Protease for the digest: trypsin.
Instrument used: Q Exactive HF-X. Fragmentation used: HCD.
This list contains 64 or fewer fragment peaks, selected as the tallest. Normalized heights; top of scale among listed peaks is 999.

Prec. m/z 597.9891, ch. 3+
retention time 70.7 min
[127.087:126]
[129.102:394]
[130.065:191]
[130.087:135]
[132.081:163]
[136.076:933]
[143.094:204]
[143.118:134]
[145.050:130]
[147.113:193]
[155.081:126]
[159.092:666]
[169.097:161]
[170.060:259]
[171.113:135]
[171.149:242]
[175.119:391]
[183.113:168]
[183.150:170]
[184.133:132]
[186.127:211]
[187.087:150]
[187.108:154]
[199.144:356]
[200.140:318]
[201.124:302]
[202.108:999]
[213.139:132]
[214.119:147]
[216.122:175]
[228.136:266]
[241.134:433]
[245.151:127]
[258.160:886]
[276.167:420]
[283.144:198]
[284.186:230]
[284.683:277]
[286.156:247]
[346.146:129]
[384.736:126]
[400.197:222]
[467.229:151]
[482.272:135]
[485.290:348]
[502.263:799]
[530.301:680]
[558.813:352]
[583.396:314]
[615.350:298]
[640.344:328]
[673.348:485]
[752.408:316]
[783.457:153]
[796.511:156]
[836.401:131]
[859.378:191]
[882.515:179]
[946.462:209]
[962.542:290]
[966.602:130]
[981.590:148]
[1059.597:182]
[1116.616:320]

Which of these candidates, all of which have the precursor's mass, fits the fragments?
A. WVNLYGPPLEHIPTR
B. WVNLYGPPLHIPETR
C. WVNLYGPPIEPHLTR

Best fit: B
b and y ions matched to peaks: 11 for A, 13 for B and 11 for C.

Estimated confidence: 0.99
Interpreted peaks:
136.076 → immonium Y
258.160 → a2
502.263 → y4
530.301 → y9^2+
159.092 → immonium W
276.167 → y2
175.119 → y1
558.813 → y10^2+
640.344 → y11^2+
1116.616 → y10
200.140 → internal NL-28
752.408 → y6
615.350 → y5
962.542 → y8
228.136 → internal NL
286.156 → b2
400.197 → b3
1059.597 → y9
214.119 → internal VN
127.087 → internal GP-28
155.081 → internal GP